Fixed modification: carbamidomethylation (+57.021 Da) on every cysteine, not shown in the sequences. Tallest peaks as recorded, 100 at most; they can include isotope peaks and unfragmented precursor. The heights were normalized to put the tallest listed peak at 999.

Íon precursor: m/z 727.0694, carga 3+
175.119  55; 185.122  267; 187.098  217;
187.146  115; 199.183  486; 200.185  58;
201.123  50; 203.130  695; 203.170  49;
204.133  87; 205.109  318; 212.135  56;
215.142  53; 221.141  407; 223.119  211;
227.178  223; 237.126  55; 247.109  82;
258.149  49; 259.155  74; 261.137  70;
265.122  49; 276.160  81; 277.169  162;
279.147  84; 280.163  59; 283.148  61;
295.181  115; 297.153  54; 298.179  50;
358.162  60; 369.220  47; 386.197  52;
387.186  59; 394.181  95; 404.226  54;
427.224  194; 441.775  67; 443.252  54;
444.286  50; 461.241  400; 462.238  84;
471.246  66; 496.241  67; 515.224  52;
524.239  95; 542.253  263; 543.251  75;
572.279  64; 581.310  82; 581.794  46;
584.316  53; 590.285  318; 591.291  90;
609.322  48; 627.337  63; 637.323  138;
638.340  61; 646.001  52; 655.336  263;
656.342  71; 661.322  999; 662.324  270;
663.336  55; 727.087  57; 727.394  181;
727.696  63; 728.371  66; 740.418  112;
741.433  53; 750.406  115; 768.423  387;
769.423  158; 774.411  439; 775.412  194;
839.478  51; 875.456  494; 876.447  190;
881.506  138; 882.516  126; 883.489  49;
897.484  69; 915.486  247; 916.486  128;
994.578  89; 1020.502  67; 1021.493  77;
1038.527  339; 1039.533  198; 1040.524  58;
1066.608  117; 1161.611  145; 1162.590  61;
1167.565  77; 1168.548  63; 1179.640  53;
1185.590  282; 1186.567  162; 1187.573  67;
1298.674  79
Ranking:
#1 LLPSLEDLLFYTIAEGQEK - confident
Modified residues: none; Molecular formula: C101H159N21O32; Precursor mass error: +18.5 ppm; Share of listed intensity explained: 55%; Cleavages seen: 11 of 18; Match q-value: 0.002; From protein: Glutaminase kidney isoform, mitochondrial (GLS, O94925); Position in protein: 135-153; Observed mass: 2178.186 Da; Residues whose order the peaks leave open: P3-D7, G16-Q17, E18-K19
Ions assigned: 661.322 y6, 875.456 y8, 199.183 a2, 774.411 y7, 461.241 y4, 768.423 b7, 1038.527 y9, 590.285 y5, 1185.590 y10, 662.324 y6 isotope, 542.253 int PSLED, 655.336 int PSLEDL, 227.178 b2, 1039.533 y9 isotope, 427.224 int PSLE, 775.412 y7 isotope, 876.447 y15-NH3++, 769.423 b7 isotope, 881.506 b8, 882.516 b8 isotope, 750.406 b7-H2O, 187.146 int TI-CO, 591.291 y5 isotope, 247.109 int YT-H2O, 276.160 y2, 1298.674 y11, 1167.565 y10-H2O, 1021.493 y9-NH3, 656.342 int PSLEDL isotope, 1020.502 y9-H2O, 572.279 y5-H2O, 358.162 int LED, 387.186 y3-NH3, 200.185 a2 isotope, 237.126 int YT-CO, 215.142 int TI, 298.179 int LPS, 258.149 y2-H2O, 265.122 int YT

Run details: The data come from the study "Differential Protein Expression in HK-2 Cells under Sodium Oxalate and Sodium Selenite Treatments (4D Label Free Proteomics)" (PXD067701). The sample was prepared from Homo sapiens. Sample conditions: strain: HK-2; material: cells. Proteins were digested with trypsin. Acquisition: HCD on Q Exactive.